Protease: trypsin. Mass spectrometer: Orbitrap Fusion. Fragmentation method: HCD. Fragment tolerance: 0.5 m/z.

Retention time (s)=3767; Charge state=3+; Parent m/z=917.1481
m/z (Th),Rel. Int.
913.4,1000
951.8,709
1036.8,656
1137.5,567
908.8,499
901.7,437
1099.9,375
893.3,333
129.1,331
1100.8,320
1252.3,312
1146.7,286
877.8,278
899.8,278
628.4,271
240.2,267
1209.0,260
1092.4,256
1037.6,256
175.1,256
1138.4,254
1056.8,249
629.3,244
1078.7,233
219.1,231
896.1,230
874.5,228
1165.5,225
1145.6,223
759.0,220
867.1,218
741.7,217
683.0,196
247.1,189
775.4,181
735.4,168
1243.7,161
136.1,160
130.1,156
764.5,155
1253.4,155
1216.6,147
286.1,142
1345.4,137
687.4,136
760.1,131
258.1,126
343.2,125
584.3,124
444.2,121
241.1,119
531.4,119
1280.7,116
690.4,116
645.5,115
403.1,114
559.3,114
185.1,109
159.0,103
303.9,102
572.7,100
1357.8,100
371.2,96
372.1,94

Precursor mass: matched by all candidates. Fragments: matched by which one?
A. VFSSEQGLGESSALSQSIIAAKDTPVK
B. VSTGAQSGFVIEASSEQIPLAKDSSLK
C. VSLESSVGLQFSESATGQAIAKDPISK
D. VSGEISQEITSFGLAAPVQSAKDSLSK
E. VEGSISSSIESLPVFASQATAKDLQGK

Final answer: A, VFSSEQGLGESSALSQSIIAAKDTPVK.

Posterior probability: 0.99
Peak labels: 129.1 -> y1-H2O; 219.1 -> a2; 247.1 -> b2; 343.2 -> y3; 403.1 -> b4-H2O; 444.2 -> y4; 559.3 -> y5; 687.4 -> y6; 735.4 -> b7; 951.8 -> y19++; 1036.8 -> y21++; 1165.5 -> y23++; 1209.0 -> y24++; 1252.3 -> y25++; 1357.8 -> y13